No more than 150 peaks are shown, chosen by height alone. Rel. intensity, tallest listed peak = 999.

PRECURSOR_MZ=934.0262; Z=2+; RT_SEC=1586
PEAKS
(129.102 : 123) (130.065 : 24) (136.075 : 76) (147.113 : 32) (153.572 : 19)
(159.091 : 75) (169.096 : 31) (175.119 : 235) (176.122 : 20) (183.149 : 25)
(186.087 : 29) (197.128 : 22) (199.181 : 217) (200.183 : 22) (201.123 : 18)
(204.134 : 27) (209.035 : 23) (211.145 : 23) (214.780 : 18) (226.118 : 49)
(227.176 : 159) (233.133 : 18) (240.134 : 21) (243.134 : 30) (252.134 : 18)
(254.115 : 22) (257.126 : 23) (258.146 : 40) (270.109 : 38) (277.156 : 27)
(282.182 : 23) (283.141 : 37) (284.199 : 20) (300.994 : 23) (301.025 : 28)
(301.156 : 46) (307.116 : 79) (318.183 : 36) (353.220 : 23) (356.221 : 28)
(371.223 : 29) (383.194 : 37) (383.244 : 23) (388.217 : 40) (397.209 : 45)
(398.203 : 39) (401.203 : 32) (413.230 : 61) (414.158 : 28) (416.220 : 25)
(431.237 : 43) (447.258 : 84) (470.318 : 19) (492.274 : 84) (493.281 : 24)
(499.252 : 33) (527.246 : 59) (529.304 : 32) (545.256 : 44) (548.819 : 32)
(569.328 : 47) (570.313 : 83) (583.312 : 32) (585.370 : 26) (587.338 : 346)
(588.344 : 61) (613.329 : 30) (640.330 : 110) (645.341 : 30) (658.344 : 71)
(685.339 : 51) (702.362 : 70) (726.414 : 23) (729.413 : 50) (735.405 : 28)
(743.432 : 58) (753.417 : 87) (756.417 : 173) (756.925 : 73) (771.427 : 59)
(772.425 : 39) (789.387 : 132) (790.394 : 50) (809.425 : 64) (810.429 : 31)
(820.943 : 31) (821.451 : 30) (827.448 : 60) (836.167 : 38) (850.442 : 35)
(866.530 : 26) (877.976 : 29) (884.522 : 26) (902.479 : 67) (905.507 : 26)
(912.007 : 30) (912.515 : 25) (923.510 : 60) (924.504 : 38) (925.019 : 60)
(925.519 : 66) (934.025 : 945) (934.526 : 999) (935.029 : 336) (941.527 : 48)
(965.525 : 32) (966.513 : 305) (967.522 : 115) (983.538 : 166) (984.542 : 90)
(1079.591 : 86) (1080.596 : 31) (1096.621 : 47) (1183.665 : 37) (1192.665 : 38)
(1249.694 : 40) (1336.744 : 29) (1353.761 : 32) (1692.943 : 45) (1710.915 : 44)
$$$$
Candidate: LLEGTSGIIPAIDQAGRR
Certainty: 99%
Error: +3.0 ppm | Explained intensity: 69% | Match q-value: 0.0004 | Protein: Transporter (NITMOv2_1616, A0A0K2GAS0) | Order not shown by the fragments: G4-T5, S6-G7, P10-I12, Q14-R17
Labelled peaks: int. PA at 169.096, y1 at 175.119, y1+i at 176.122, int. IP-CO at 183.149, a2 at 199.181, a2+i at 200.183, int. IP at 211.145, b2 at 227.176, int. SGI-H2O at 240.134, int. LE at 243.134, int. QAG at 257.126, int. SGI at 258.146, int. IPA at 282.182, int. GII at 284.199, b3 at 356.221, y3-NH3 at 371.223, int. PAID at 397.209, int. LEGT at 401.203, y9^2 at 492.274, y10^2 at 548.819, y5-NH3 at 570.313, b6-H2O at 583.312, y5 at 587.338, y5+i at 588.344, b7-H2O at 640.330, b7 at 658.344, y6-NH3 at 685.339, y6 at 702.362, a8 at 743.432, b8-H2O at 753.417, y15^2 at 756.417, b8 at 771.427, b8+i at 772.425, y16^2 at 820.943, y16^2+i at 821.451, b9 at 884.522, precursor-H2O^2 at 925.019, precursor-H2O^2+i at 925.519, precursor^2 at 934.025, precursor^2+i at 934.526, precursor^2+2i at 935.029, y9-H2O at 965.525, y9-NH3 at 966.513, y9-NH3+i at 967.522, y9 at 983.538, y9+i at 984.542, y10-NH3 at 1079.591, y10-NH3+i at 1080.596, y10 at 1096.621, y11-NH3 at 1192.665, y12-NH3 at 1249.694, y13-NH3 at 1336.744, y13 at 1353.761, b17 at 1692.943

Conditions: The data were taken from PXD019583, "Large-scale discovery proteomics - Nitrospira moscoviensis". Material from Nitrospira moscoviensis was analysed. The sample: strain: M-1; genome: NZ_CP011801.1; material: cells; medium: NOB mineral salts medium with nitrite; setting: membrane bioreactor, steady state; extract: membrane protein fraction (DDM solubilised). enzyme=trypsin. Run on Q Exactive.